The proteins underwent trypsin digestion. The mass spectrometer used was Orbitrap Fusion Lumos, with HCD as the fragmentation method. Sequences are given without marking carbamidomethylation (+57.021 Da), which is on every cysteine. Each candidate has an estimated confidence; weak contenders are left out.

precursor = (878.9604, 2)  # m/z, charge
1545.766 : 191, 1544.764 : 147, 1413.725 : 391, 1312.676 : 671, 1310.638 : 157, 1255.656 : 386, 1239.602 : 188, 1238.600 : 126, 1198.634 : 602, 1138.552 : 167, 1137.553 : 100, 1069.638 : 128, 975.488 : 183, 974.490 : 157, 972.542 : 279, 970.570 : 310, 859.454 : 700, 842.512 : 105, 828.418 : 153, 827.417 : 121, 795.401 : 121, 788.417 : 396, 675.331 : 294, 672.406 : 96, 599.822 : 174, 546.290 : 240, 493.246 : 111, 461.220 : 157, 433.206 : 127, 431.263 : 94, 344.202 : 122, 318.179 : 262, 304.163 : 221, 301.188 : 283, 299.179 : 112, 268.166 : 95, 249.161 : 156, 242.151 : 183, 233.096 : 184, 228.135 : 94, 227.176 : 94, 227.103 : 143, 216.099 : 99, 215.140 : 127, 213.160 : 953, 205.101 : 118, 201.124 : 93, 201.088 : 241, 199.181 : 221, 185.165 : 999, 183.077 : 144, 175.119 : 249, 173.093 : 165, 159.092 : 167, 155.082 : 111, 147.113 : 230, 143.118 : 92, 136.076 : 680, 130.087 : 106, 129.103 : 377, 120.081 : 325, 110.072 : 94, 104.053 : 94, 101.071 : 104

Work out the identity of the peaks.
mz,ion
104.053,M immonium
155.082,int GP
175.119,y1
185.165,a2
205.101,int MT-CO
213.160,b2
216.099,int TGG
227.103,int PE
233.096,int MT
304.163,y2
344.202,b3
433.206,y3
546.290,y4
599.822,y10++
675.331,y5
788.417,y6
859.454,y7
972.542,y8
1198.634,y10
1255.656,y11
1312.676,y12
1413.725,y13
1544.764,y14
1545.766,y14 13C

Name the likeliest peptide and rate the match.
IVMTGGPELALELEER
How sure: 99%
Other candidates: none